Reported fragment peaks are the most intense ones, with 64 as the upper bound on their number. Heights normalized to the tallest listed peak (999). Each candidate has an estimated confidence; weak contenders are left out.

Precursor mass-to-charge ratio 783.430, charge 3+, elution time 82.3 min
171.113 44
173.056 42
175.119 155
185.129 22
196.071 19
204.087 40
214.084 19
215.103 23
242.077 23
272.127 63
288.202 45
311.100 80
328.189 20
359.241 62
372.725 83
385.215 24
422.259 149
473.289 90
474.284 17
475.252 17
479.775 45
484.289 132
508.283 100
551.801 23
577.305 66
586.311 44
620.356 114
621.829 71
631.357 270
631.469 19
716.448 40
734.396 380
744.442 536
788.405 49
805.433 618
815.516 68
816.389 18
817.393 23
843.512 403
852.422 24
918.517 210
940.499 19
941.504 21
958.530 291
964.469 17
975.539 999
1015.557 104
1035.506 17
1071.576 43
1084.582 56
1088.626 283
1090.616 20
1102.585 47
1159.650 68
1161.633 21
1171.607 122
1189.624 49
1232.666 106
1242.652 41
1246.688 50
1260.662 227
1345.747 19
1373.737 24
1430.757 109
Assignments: 975.54 (y9); 805.43 (y7); 744.44 (b6); 843.51 (b7); 734.40 (y6); 958.53 (b8); 1088.63 (y10); 631.36 (b5); 1260.66 (b12); 918.52 (y8); 175.12 (y1); 422.26 (b7²⁺); 484.29 (b4); 1171.61 (b11-H2O); 620.36 (y5); 1430.76 (b14); 1232.67 (a12); 1015.56 (b9); 508.28 (b9²⁺); 473.29 (y4); 372.73 (b6²⁺); 621.83 (b12-H2O²⁺); 815.52 (a7); 1159.65 (y11); 272.13 (int VDG); 359.24 (y3); 1084.58 (b10-H2O); 1246.69 (y12); 788.41 (y7-NH3); 1189.62 (b11); 1102.59 (b10); 288.20 (y2); 479.78 (b8²⁺); 586.31 (b11-H2O²⁺); 171.11 (int LG); 173.06 (int DG); 1242.65 (b12-H2O); 716.45 (a6); 1373.74 (b13); 385.22 (b3); 551.80 (b10²⁺); 215.10 (int VD); 185.13 (int AL); 941.50 (b8-NH3); 1161.63 (a11); 328.19 (int DIV); 1345.75 (a13); 475.25 (int DIVF)
Peptide: RDIVFLVDGSSALGLANFNAIR
How sure: almost certain, 99%
Modified residues: none; Chemical formula: C105H170N30O31; Intensity explained: 93%; Bonds covered: 19 of 21; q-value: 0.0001; Protein's organism: Homo sapiens; Observed mass: 2347.268 Da; Stretches of unproven order: R1-I3

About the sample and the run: The sample is from Homo sapiens. Recorded for this sample: material: aortic valve leaflet; extract: 4 M guanidine hydrochloride extract (core matrisome), deglycosylated. Proteolytic enzyme: trypsin. The instrument in this experiment was Q Exactive HF; ions were fragmented by HCD.